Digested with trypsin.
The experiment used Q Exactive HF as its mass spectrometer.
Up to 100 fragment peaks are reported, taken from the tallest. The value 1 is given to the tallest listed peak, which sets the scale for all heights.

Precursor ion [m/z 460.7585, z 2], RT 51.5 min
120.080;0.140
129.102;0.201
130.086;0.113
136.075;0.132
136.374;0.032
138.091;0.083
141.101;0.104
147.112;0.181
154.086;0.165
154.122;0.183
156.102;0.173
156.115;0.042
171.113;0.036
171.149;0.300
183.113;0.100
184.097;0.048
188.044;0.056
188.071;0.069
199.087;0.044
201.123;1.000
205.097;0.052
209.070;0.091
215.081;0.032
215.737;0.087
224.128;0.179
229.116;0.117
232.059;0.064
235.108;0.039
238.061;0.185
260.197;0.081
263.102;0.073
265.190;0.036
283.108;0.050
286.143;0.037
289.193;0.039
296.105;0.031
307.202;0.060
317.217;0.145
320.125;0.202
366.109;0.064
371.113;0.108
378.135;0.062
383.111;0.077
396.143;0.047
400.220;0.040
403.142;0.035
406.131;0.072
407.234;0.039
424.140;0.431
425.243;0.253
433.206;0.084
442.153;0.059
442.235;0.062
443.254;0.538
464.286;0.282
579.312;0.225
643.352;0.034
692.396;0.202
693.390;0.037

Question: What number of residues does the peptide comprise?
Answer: 8 residues long.

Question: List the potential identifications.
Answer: DLIDFGLK
Posterior probability: 99%
Not ruled out: none found

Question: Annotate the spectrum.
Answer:
ion	m/z
imm F	120.08
y1-18	129.10
y1-17	130.09
y1	147.11
a2	201.12
b2	229.12
y2	260.20
y3	317.22
internal DFG	320.13
internal IDFG	433.21
y4	464.29
y5	579.31
y6	692.40

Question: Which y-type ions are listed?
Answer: y1, y2, y3, y4, y5 and y6.

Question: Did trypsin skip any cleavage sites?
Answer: Missed cleavages: none.

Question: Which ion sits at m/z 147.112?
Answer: The peak at m/z 147.112 is y1: the last residue (K), charge 1+.

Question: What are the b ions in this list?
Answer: b2.